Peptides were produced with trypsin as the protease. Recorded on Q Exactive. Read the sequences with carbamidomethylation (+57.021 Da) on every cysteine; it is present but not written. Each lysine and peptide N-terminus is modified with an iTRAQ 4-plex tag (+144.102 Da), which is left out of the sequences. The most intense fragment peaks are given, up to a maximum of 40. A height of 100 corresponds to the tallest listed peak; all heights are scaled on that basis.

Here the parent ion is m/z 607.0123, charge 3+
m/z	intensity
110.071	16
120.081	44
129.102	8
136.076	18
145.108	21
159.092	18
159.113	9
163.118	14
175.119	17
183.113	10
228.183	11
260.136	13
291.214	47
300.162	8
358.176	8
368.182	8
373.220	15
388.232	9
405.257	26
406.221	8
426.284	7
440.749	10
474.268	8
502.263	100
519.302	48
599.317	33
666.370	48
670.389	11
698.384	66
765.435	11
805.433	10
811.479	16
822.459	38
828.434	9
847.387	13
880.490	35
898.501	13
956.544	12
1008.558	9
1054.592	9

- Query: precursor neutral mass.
  Multiplying (m/z − 1.00728) by 3 gives a neutral mass of 1818.015 Da.

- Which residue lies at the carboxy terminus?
  Lysine, symbol K.

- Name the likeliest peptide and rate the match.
  DLEPVLSVGVFNNK - secure, 99%

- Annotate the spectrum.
  120.081: F immonium, 145.108: whole tag, 260.136: b(1)+, 291.214: y(1)+, 373.220: b(2)+, 388.232: y(2)-NH3+, 405.257: y(2)+, 474.268: a(3)+, 502.263: b(3)+, 519.302: y(3)+, 599.317: b(4)+, 666.370: y(4)+, 670.389: a(5)+, 698.384: b(5)+, 765.435: y(5)+, 805.433: y(6)-NH3+, 822.459: y(6)+, 880.490: b(7)-H2O+, 898.501: b(7)+, 1008.558: y(8)+, 1054.592: b(9)+

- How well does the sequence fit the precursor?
  The error is +1.1 ppm, given a calculated m/z of 607.0116.

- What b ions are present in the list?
  b1, b2, b3, b4, b5, b7 and b9.

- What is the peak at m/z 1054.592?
  Ion b(9)+ is the peak at m/z 1054.592: the first 9 residues (DLEPVLSVG), charge 1+.